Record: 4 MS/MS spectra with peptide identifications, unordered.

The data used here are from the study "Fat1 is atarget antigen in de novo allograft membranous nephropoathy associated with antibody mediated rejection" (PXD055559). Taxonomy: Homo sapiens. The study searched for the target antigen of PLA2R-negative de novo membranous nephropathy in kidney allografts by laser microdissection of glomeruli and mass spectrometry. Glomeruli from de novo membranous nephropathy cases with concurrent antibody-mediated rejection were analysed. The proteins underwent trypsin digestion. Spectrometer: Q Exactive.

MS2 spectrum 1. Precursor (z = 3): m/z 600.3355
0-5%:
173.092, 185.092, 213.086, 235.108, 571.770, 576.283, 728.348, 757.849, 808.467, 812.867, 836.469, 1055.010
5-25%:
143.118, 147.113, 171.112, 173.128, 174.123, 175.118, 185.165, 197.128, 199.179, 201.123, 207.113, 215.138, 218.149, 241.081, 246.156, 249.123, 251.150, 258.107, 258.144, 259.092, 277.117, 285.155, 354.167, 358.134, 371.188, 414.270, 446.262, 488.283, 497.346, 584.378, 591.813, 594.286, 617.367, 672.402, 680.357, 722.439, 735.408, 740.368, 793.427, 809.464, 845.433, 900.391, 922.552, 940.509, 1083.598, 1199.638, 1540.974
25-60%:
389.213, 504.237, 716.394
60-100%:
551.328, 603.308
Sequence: GVKLVSIGAEEIVDGNAK (confidence 99%)
Fragment annotation: 147.113: y1, 201.123: y2-NH3, 218.149: y2, 258.107: internal GAE, 258.144: internal SIG, 358.134: internal DGNA, 371.188: internal IGAE, 389.213: y4, 497.346: b5, 504.237: y5, 584.378: b6, 603.308: y6, 716.394: y7, 845.433: y8, 1083.598: b11

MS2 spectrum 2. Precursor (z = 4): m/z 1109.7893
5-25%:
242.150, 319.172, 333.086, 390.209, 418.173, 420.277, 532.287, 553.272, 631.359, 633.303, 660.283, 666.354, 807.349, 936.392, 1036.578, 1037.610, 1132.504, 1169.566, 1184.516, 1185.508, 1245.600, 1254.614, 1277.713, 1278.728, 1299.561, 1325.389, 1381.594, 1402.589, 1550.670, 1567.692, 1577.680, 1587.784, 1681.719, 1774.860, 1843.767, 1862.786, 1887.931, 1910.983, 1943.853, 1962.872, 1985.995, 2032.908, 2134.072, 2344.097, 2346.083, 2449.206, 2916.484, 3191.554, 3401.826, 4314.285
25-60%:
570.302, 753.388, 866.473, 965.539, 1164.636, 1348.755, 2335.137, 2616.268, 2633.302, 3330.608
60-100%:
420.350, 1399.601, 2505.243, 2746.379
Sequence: AGIC[Carbamidomethyl]FGDSGGPLIC[Carbamidomethyl]DGIIQGIDSFVIWGC[Carbamidomethyl]ATRLFPDFFTR (confidence 90%)
Fragment annotation: 242.150: b3, 333.086: internal C[Carbamidomethyl]DG, 553.272: y4-NH3, 570.302: y4, 1132.504: b12, 1245.600: b13, 1577.680: b16, 1587.784: y13, 1985.995: y16, 2335.137: y19, 2505.243: y21, 2616.268: y22-NH3, 2633.302: y22, 2746.379: y23, 2916.484: y25, 3191.554: y27

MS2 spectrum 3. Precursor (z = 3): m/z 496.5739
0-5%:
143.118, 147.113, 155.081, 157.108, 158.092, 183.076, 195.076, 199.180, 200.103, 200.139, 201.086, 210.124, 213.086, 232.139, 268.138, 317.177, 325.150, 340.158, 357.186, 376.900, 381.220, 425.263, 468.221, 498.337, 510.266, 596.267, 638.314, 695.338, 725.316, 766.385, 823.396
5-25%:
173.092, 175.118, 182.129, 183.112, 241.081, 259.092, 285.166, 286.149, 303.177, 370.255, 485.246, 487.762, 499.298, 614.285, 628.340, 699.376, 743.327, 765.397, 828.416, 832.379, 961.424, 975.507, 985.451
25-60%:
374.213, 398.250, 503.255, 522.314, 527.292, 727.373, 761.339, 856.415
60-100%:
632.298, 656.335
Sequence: RQLEEAEEEAQR (confidence 99%)
Fragment annotation: 157.108: y1-H2O, 158.092: y1-NH3, 173.092: internal EA-CO, 175.118: y1, 183.076: internal EA-H2O, 200.103: internal AQ, 201.086: internal EA, 241.081: internal EE-H2O, 259.092: internal EE, 268.138: b2-NH3, 285.166: b2, 286.149: y2-NH3, 303.177: y2, 357.186: y3-NH3, 370.255: a3, 374.213: y3, 381.220: b3-NH3, 398.250: b3, 485.246: y4-H2O, 499.298: a4, 503.255: y4, 510.266: b4-NH3, 527.292: b4, 614.285: y5-H2O, 628.340: a5, 632.298: y5, 656.335: b5, 699.376: a6, 727.373: b6, 743.327: y6-H2O, 761.339: y6, 828.416: a7, 832.379: y7, 856.415: b7, 961.424: y8, 985.451: b8

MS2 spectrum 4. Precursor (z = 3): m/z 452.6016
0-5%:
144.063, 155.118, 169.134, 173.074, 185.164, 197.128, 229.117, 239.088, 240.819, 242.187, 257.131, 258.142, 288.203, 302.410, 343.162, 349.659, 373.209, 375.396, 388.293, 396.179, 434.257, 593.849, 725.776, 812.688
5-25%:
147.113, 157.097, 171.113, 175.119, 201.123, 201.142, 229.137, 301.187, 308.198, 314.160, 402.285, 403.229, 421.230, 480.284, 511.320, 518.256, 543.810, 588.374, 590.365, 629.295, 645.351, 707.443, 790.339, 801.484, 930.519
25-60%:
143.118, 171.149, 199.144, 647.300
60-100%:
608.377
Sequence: GIVGVENVAELKK (confidence 85%)
Fragment annotation: 143.118: a2, 147.113: y1, 171.113: b2, 242.187: a3, 388.293: y3, 543.810: y10++, 588.374: y5, 801.484: y7, 930.519: y8
Looks chimeric with: VVVPPLPGK [z=2] - 199.144: b2, 301.187: y3, 511.320: y5, 608.377: y6, 707.443: y7